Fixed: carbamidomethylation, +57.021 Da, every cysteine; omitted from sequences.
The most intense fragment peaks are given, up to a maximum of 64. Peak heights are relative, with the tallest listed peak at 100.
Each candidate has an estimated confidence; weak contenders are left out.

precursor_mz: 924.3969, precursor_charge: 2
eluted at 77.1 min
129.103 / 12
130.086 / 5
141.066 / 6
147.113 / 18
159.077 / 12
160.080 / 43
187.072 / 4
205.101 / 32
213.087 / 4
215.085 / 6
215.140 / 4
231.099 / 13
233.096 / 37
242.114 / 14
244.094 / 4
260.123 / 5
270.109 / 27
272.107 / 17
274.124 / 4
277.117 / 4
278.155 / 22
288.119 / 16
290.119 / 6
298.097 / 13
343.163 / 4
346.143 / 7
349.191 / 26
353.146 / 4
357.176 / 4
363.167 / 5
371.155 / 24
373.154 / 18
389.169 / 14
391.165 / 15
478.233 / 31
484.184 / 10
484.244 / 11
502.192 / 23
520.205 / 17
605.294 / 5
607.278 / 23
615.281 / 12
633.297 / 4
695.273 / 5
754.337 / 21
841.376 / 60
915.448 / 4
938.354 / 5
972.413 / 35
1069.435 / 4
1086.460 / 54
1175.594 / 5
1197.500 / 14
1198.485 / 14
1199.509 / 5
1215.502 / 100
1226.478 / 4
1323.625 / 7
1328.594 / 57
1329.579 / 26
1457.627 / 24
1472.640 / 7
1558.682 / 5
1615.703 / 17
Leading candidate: MTGTEIENMSFEEAMK, near certain, 99%
Chemical formula: C76H122N18O29S3
Calculated monoisotopic mass: 1846.7787 Da
Share of listed intensity explained: 82%
Bonds covered: 14 of 15
Protein's organism: Paracoccus denitrificans
Observed mass: 1846.779 Da
Peak assignments:
129.103  y1-H2O
130.086  y1-NH3
141.066  int. TG-H2O
147.113  y1
159.077  int. TG
205.101  a2
213.087  int. TE-H2O
215.085  b2-H2O
231.099  int. TE
233.096  b2
242.114  int. TGT-H2O
244.094  int. EN
260.123  int. TGT
270.109  int. GTE-H2O
272.107  b3-H2O
277.117  int. FE
278.155  y2
288.119  int. GTE
290.119  b3
349.191  y3
357.176  int. IEN
363.167  a4
373.154  b4-H2O
389.169  int. TGTE
391.165  b4
478.233  y4
502.192  b5-H2O
520.205  b5
605.294  a6
607.278  y5
615.281  b6-H2O
633.297  b6
754.337  y6
841.376  y7
972.413  y8
1069.435  y9-NH3
1086.460  y9
1197.500  y10-H2O
1198.485  y10-NH3
1215.502  y10
1328.594  y11
1457.627  y12
1558.682  y13
1615.703  y14

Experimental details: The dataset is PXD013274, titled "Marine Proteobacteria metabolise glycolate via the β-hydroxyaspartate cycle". Species sampled: Paracoccus denitrificans PD1222. Sample details: strain: PD1222; material: cells; time: mid-exponential phase; extract: SDS lysate, tryptic peptides (SP3). enzyme=trypsin. Acquisition instrument: Q Exactive.